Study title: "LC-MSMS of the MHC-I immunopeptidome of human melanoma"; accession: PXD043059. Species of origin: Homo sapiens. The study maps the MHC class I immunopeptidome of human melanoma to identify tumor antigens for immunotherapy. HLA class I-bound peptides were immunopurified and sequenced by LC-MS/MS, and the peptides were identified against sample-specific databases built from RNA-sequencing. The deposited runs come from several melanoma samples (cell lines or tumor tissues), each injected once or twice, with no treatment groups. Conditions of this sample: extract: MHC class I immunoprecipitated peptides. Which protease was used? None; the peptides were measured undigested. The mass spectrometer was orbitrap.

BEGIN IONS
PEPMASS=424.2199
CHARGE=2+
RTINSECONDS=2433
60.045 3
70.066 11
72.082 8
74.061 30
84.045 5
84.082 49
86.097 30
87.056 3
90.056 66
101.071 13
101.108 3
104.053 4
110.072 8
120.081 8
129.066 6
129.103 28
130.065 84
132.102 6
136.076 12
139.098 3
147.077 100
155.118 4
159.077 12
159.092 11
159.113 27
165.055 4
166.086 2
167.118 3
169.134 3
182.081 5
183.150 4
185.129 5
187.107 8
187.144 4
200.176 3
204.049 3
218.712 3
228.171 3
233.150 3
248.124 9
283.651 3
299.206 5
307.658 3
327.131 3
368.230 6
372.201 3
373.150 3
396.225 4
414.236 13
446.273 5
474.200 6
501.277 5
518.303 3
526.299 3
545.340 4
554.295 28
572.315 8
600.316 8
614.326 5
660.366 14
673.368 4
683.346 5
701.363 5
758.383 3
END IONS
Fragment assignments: 90.056 [y1 +A], 147.077 [y2 +G], 248.124 [y3 +T], 228.171 [b2 +KV], 299.206 [b3 +A], 414.236 [b4 +D], 600.316 [b5 +W], 701.363 [b6 +T], 758.383 [b7 +G], 129.066 [y2-H2O], 396.225 [b4-H2O], 683.346 [b6-H2O], 101.108 [a1], 200.176 [a2], 673.368 [a6], 373.150 [int ADW], 474.200 [int ADWT], 72.082 [immonium V], 74.061 [immonium T], 84.082 [immonium K-NH3], 159.092 [immonium W]
What it could be: {"KVADWTGA": "99%"}
Modified residues: none; Theoretical neutral mass: 846.4236 Da; Explained intensity: 46%; Cleavages seen: 6 of 7; Organism: Homo sapiens; Precursor neutral mass: 846.425 Da; Order taken from the database: K1-V2